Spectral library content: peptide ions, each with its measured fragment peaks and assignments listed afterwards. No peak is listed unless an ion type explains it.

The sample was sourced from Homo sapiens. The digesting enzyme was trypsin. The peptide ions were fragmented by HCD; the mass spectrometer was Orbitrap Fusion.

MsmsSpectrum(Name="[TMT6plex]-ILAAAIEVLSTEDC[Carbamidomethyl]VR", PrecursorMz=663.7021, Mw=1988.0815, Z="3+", peaks=[
    (102.0550,7,"immonium E"),
    (158.0918,1,"y1-NH3"),
    (175.1188,8,"y1"),
    (185.1283,1,"internal LA"),
    (185.1647,3,"internal VL-CO"),
    (201.1235,5,"internal LS"),
    (213.1596,1,"internal VL"),
    (229.1180,3,"internal EV"),
    (230.1701,2,"intact tag"),
    (243.1339,7,"internal IE"),
    (274.1868,1,"y2"),
    (314.1706,2,"internal AIE"),
    (343.2538,4,"b1"),
    (434.2178,13,"y3"),
    (456.3374,3,"b2"),
    (527.3757,9,"b3"),
    (549.2446,12,"y4"),
    (598.4129,29,"b4"),
    (641.4575,2,"a5"),
    (660.2769,1,"y5-H2O"),
    (669.4500,100,"b5"),
    (678.2881,15,"y5"),
    (754.5386,1,"a6"),
    (761.3276,1,"y6-H2O"),
    (779.3359,27,"y6"),
    (782.5342,37,"b6"),
    (848.3600,4,"y7-H2O"),
    (866.3676,76,"y7"),
    (883.5826,2,"a7"),
    (911.5770,66,"b7"),
    (961.4406,4,"y8-H2O"),
    (979.4516,40,"y8"),
    (1010.6456,12,"b8"),
    (1060.5066,2,"y9-H2O"),
    (1078.5194,14,"y9"),
    (1189.5508,3,"y10-H2O"),
    (1207.5623,8,"y10")
])
Confidence: 99%

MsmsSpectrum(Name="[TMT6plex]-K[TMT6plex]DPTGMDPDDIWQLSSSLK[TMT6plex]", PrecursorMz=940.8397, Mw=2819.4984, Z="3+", peaks=[
    (159.0916,12,"immonium W"),
    (230.1700,16,"intact tag"),
    (315.1452,6,"internal WQ"),
    (328.1137,5,"internal DPD"),
    (351.7309,36,"b2^2+"),
    (376.2753,24,"y1"),
    (441.1975,3,"internal PDDI"),
    (489.3599,12,"y2"),
    (544.8118,4,"b6^2+"),
    (576.3917,16,"y3"),
    (587.4287,5,"b1"),
    (602.3260,92,"b7^2+"),
    (663.4240,29,"y4"),
    (702.4550,29,"b2"),
    (708.3656,15,"b9^2+"),
    (732.4470,3,"y5-H2O"),
    (750.4562,69,"y5"),
    (765.8794,100,"b10^2+"),
    (822.4214,39,"b11^2+"),
    (845.5273,3,"y6-H2O"),
    (863.5403,53,"y6"),
    (915.4624,15,"b12^2+"),
    (935.1693,6,"parent-NH3^3+"),
    (974.5756,10,"y7-NH3"),
    (979.4914,26,"b13^2+"),
    (991.5986,27,"y7"),
    (1036.0353,6,"b14^2+"),
    (1060.6227,2,"a6"),
    (1088.6135,3,"b6"),
    (1177.6770,23,"y8"),
    (1203.6444,28,"b7"),
    (1290.7632,7,"y9"),
    (1405.7769,3,"y10"),
    (1530.7523,13,"b10"),
    (1617.8693,10,"y12"),
    (1643.8333,7,"b11")
])
Confidence: 99%

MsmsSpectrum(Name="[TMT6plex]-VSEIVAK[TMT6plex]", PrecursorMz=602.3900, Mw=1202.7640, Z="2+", peaks=[
    (230.1699,95,"intact tag"),
    (301.2427,48,"a1"),
    (329.2383,55,"b1"),
    (376.2749,36,"y1"),
    (416.2698,15,"b2"),
    (447.3123,52,"y2"),
    (517.3173,6,"a3"),
    (545.3135,67,"b3"),
    (546.3812,53,"y3"),
    (593.3866,21,"parent-H2O^2+"),
    (630.4033,6,"a4"),
    (658.3984,53,"b4"),
    (659.4641,28,"y4"),
    (757.4660,45,"b5"),
    (788.5045,15,"y5"),
    (828.4985,21,"b6"),
    (875.5427,100,"y6")
])
Confidence: 99%

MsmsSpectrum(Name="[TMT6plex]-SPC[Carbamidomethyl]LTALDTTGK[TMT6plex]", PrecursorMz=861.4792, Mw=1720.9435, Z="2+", peaks=[
    (230.1699,94,"intact tag"),
    (258.0901,14,"internal PC[Carbamidomethyl]"),
    (289.2068,28,"a1"),
    (317.2017,100,"b1"),
    (371.1740,6,"internal PC[Carbamidomethyl]L"),
    (376.2754,27,"y1"),
    (433.2957,23,"y2"),
    (534.3434,18,"y3"),
    (543.2601,7,"internal PC[Carbamidomethyl]LTA"),
    (546.2909,6,"a3"),
    (574.2859,20,"b3"),
    (635.3925,76,"y4"),
    (659.3734,19,"a4"),
    (687.3696,20,"b4"),
    (703.3818,13,"y11^2+"),
    (750.4215,44,"y5"),
    (788.4191,25,"b5"),
    (831.4651,12,"a6"),
    (846.4761,9,"y6-NH3"),
    (852.4718,41,"parent-H2O^2+"),
    (859.4583,28,"b6"),
    (863.5015,37,"y6"),
    (934.5408,37,"y7"),
    (972.5396,17,"b7"),
    (1035.5887,46,"y8"),
    (1087.5659,49,"b8"),
    (1148.6715,17,"y9"),
    (1170.6086,5,"b9-H2O"),
    (1188.6056,7,"b9"),
    (1289.6567,8,"b10"),
    (1308.7025,6,"y10"),
    (1346.6764,6,"b11"),
    (1347.6771,6,"b11 isotope"),
    (1387.7405,6,"y11-H2O"),
    (1405.7549,80,"y11")
])
Confidence: 99%

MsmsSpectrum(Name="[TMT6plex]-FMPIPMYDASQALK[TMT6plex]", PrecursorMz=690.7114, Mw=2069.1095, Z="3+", peaks=[
    (101.0709,2,"immonium Q"),
    (120.0804,2,"immonium F"),
    (136.0756,13,"immonium Y"),
    (187.0709,1,"internal DA"),
    (201.1057,8,"internal MP-CO"),
    (216.0978,5,"internal SQ"),
    (229.1004,10,"internal MP"),
    (230.1701,9,"intact tag"),
    (279.0969,5,"internal YD"),
    (287.1345,3,"internal ASQ"),
    (350.1344,2,"internal YDA"),
    (376.2755,39,"y1"),
    (377.2387,7,"b1"),
    (392.1644,3,"internal PMY"),
    (410.1375,2,"internal MYD"),
    (480.2835,2,"a2"),
    (489.3597,43,"y2"),
    (507.1908,32,"internal PMYD"),
    (508.2790,25,"b2"),
    (560.3970,42,"y3"),
    (578.2281,3,"internal PMYDA"),
    (605.3323,7,"b3"),
    (671.4282,6,"y4-NH3"),
    (688.4556,13,"y4"),
    (718.4164,100,"b4"),
    (757.4773,1,"y5-H2O"),
    (758.4625,2,"y5-NH3"),
    (775.4885,16,"y5"),
    (828.5136,2,"y6-H2O"),
    (829.5001,1,"y6-NH3"),
    (846.5257,6,"y6"),
    (918.5175,4,"a6"),
    (944.5290,2,"y7-NH3"),
    (946.5096,24,"b6"),
    (961.5513,7,"y7"),
    (1109.5768,4,"b7"),
    (1124.6172,4,"y8"),
    (1224.5996,7,"b8"),
    (1295.6410,3,"b9"),
    (1364.6539,2,"b10-H2O"),
    (1382.6661,2,"b10")
])
Confidence: 99%